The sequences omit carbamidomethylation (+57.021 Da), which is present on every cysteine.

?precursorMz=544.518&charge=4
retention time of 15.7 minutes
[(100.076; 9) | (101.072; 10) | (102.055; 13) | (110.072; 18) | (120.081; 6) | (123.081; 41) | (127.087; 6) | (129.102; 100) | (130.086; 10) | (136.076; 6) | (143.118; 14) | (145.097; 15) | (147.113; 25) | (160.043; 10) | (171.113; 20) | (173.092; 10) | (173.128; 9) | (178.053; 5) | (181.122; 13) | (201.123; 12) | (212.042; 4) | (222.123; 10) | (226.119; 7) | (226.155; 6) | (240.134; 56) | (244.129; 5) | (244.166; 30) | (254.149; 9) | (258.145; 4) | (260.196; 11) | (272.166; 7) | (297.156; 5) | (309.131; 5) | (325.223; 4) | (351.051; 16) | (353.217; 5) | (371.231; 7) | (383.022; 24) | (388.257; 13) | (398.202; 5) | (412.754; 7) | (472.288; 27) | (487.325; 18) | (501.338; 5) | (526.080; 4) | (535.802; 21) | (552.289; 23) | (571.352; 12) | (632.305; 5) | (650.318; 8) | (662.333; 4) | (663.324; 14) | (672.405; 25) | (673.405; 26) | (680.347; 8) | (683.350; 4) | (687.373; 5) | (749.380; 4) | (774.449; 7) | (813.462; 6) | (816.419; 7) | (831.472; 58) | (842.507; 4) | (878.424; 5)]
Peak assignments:
  101.072 immonium Q
  102.055 immonium E
  110.072 immonium H
  120.081 immonium F
  129.102 y1-H2O
  130.086 y1-NH3
  145.097 a2
  147.113 y1
  173.092 b2
  226.155 y2-H2O
  244.166 y2
  309.131 internal GNH
  353.217 internal EKL-H2O
  371.231 internal EKL
  398.202 b4-H2O
  552.289 y5
  632.305 b6-H2O
  650.318 b6
  663.324 y6-NH3
  680.347 y6
  749.380 b7
  878.424 b8
Call: ATDKSFVEKLCSEQGNHPK
Certainty: probable, 90%
Chemical formula: C92H147N27O32S
Calculated mass: 2174.0426 Da
Bond coverage: 8 of 18
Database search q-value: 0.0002
Protein match: Myosin-11 (Myh11, O08638)
Taxon: Mus musculus
Residues the ladder does not order: A1-T2, D3-F6, K9-E13, G15-H17
Looks chimeric with: EKGTWVQLK/2 at m/z 544.81, with b2 258.145, y2 260.196, y3 388.257, y4 487.325, y5 673.405, y6 774.449, y7 831.472

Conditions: Organism(s): Mus musculus. Conditions of this sample: strain: C57BL/6; material: testis lysate; treatment: anti-TSSK2 immunoprecipitation; extract: co-immunoprecipitation on Protein G beads. Proteins were digested with trypsin. Fragmentation: HCD; instrument: Q Exactive HF.